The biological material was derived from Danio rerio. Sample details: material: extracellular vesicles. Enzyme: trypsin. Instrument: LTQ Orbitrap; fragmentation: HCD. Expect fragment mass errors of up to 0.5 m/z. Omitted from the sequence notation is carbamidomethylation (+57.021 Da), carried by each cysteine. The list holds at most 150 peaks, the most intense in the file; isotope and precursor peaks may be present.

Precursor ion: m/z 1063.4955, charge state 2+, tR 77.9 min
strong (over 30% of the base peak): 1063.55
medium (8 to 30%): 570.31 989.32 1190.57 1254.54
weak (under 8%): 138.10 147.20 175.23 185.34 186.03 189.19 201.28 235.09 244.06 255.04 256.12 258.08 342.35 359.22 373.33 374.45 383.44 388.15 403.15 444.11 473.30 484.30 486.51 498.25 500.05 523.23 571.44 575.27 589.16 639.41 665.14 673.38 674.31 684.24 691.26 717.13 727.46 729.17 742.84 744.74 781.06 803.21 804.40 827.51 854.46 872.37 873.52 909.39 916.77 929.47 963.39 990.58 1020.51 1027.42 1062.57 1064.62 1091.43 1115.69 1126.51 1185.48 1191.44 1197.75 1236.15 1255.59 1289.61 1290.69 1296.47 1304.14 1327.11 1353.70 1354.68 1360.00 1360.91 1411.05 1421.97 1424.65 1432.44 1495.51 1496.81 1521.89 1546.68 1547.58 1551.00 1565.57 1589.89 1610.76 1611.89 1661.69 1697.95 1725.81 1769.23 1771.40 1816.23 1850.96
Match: SSVEIDAAVYAM(ox)GM(ox)VPNPSR
Assignment confidence: almost certain, 99%
Other possibilities: none in contention
Mods: oxidation on M12 and oxidation on M14 | Calculated mass: 2124.9820 Da | Intensity explained: 25% | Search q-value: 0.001 | Precursor neutral mass: 2124.976 Da | Stretches of unproven order: S1-E4, D6-A7, M12-V15, P18-R20
What each peak is: y3 359.22; y4 473.30; y5 570.31; y9 1020.51; y10 1091.43; y11 1254.54; y12 1353.70; y13 1424.65; y15 1610.76; b4 403.15; b9 872.37; b3-H2O 256.12; b5-H2O 498.25; b7-H2O 684.24; b9-H2O 854.46; a2 147.20; y5+i 571.44; y11+i 1255.59; y12+i 1354.68; y15+i 1611.89